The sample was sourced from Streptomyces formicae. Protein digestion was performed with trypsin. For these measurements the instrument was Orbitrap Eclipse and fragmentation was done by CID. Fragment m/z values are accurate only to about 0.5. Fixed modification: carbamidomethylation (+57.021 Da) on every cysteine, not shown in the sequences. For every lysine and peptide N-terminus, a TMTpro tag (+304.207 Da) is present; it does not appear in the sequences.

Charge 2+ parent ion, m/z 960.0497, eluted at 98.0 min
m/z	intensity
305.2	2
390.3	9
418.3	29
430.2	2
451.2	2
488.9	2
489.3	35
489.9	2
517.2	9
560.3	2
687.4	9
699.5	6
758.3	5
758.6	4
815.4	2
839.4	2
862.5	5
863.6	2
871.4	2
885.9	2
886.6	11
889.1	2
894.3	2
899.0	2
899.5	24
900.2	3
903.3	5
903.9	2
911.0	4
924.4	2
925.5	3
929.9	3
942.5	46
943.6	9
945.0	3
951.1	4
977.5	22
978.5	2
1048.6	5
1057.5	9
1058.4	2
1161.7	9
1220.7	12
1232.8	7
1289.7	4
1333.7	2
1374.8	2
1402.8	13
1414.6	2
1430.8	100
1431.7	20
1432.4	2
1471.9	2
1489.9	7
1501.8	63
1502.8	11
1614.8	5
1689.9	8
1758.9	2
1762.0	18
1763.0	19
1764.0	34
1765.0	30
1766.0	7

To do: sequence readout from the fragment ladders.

The 2+ precursor at m/z 960.0497 corresponds to a neutral mass of 1918.085 Da.

Reading the y ions from the C-terminus, with water plus a proton (19.018) as the start:
y 430.2: +411.2 = an unassigned stretch
y 517.2: +87.0 = S
y 687.4: +170.2 = perhaps A + V, or G + L/I (order unknown)
y 758.3: +70.9 = A
y 942.5: +184.2 = perhaps A + L/I, or P + S (order unknown)
y 1057.5: +115.0 = D
y 1220.7: +163.2 = Y
y 1333.7: +113.0 = L/I
y 1430.8: +97.1 = P
y 1501.8: +71.0 = A
Whole peptide (MH+) minus the last y ion: 417.3 = L/I with the terminal +304.21

The b series goes from the N-terminus, and its starting value is a proton (1.007):
b1 418.3: +417.3 = L/I with the terminal +304.21
b2 489.3: +71.0 = A
b4 699.5: +210.2 = perhaps L/I + P (order unknown)
b5 862.5: +163.0 = Y
b6 977.5: +115.0 = D
b7 1048.6: +71.1 = A
b8 1161.7: +113.1 = L/I
b9 1232.8: +71.1 = A
b10 1289.7: +56.9 = G
b11 1402.8: +113.1 = L/I
b12 1489.9: +87.1 = S
Delta mass, final b ion to full peptide (MH+ minus water): 411.2 = an unassigned stretch

Sequence with mass gaps: LAPLYDALAGLS<gap 411.2>. I and L are not distinguished.

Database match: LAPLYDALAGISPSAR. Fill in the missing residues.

411.2 = PSAR (calculated 411.223)
The whole peptide comes to 1918.085 Da, against 1918.085 measured.

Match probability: 0.99
Fragment matches: 390.3 = a_1, 418.3 = b_1, 430.2 = y_4, 489.3 = b_2, 517.2 = y_5, 687.4 = y_7, 699.5 = b_4, 758.3 = y_8, 862.5 = b_5, 863.6 = b_5 isotope, 925.5 = y_10-17, 942.5 = y_10, 943.6 = y_10 isotope, 951.1 = p-18^2, 977.5 = b_6, 978.5 = b_6 isotope, 1048.6 = b_7, 1057.5 = y_11, 1058.4 = y_11 isotope, 1161.7 = b_8, 1220.7 = y_12, 1232.8 = b_9, 1289.7 = b_10, 1333.7 = y_13, 1402.8 = b_11, 1430.8 = y_14, 1431.7 = y_14 isotope, 1471.9 = b_12-18, 1489.9 = b_12, 1501.8 = y_15, 1502.8 = y_15 isotope